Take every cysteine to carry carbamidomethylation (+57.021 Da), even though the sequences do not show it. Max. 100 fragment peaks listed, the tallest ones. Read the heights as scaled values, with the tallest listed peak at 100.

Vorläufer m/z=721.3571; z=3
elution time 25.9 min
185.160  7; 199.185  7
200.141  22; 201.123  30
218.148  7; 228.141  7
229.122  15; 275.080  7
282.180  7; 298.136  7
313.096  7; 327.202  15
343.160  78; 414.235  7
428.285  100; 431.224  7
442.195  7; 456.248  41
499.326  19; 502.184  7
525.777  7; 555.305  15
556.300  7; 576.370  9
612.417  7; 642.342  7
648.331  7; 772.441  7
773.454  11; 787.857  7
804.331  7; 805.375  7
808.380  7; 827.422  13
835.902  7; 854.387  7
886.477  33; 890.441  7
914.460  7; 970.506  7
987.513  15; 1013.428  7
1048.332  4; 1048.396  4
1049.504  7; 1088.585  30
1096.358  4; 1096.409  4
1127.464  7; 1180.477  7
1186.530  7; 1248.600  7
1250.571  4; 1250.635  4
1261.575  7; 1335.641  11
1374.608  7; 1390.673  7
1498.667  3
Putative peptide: DINIVSNASCTTNCLAPLAK
Probability: 99%
PTMs: only the fixed ones | Molecular formula: C89H152N26O32S2 | Monoisotopic mass: 2161.0507 Da | Share of listed intensity explained: 65% | Backbone bonds with an ion: 15 of 19 | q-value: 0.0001
Fragment matches:
201.123	a(2)
218.148	y(2)
229.122	b(2)
275.080	NC internal
282.180	LAP internal
327.202	NIV internal
343.160	b(3)
414.235	NIVS internal
428.285	y(4)
456.248	b(4)
499.326	y(5)
555.305	b(5)
612.417	y(6)
642.342	b(6)
772.441	y(7)
827.422	b(8)
886.477	y(8)
914.460	b(9)
970.506	y(9)-NH3
987.513	y(9)
1088.585	y(10)
1248.600	y(11)
1335.641	y(12)

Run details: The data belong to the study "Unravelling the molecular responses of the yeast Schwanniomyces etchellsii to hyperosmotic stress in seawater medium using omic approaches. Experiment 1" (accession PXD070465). The sample: organism: Schwanniomyces etchellsii; strain: CECT 11406; material: yeast cells. Digestion enzyme: trypsin. Recorded on TripleTOF 6600+.